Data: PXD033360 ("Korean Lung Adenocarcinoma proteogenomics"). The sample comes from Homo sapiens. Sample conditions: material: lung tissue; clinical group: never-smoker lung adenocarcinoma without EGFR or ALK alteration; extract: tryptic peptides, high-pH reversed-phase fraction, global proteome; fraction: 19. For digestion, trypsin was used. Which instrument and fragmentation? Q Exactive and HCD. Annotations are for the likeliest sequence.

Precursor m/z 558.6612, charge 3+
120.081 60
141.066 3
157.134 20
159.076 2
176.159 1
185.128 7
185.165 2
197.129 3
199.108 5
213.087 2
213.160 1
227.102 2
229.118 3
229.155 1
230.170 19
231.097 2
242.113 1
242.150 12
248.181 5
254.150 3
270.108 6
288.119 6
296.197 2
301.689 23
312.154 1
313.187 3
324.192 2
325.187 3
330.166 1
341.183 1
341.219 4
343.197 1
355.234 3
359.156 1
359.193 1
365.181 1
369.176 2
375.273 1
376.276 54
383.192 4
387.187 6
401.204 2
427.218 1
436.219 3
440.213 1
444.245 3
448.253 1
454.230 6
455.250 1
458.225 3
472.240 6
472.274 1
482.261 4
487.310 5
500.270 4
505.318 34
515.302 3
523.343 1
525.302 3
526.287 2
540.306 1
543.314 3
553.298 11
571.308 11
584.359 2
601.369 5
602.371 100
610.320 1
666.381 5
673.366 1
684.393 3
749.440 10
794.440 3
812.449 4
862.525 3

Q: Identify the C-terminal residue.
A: Lysine, i.e. K.

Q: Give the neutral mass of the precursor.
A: The calculation (m/z − 1.00728) × 3 returns 1672.962 Da.

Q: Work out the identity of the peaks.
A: 376.276: y_1 +K[TMT6plex], 505.318: y_2 +E, 602.371: y_3 +P, 301.689: y_3(2+), 749.440: y_4 +F, 862.525: y_5 +L, 185.128: b_2 +AL, 242.150: b_3 +G, 343.197: b_4 +T, 472.240: b_5 +E, 571.308: b_6 +V, 684.393: b_7 +I, 812.449: b_8 +Q, 487.310: y_2-H2O, 584.359: y_3-H2O, 325.187: b_4-H2O, 454.230: b_5-H2O, 553.298: b_6-H2O, 794.440: b_8-H2O, 157.134: a_2, 444.245: a_5, 543.314: a_6, 141.066: internal GT-H2O, 159.076: internal GT, 185.165: internal VI-CO, 199.108: internal PE-CO, 213.087: internal TE-H2O, 213.160: internal VI, 227.102: internal PE, 229.118: internal EV, 231.097: internal TE, 270.108: internal GTE-H2O, 288.119: internal GTE, 312.154: internal TEV-H2O, 330.166: internal TEV, 341.219: internal VIQ, 355.234: internal IQL, 387.187: internal GTEV, 401.204: internal LGTE, 120.081: Imm-F, 230.170: whole tag

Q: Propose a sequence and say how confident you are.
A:
* ALGTEVIQLFPEK[TMT6plex]: very high

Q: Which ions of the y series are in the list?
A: y1, y2, y3, y4 and y5.

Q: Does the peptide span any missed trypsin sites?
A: Zero.

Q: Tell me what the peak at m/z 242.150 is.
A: You are looking at b_3 at m/z 242.150, which corresponds to the first 3 residues (ALG), charge 1+.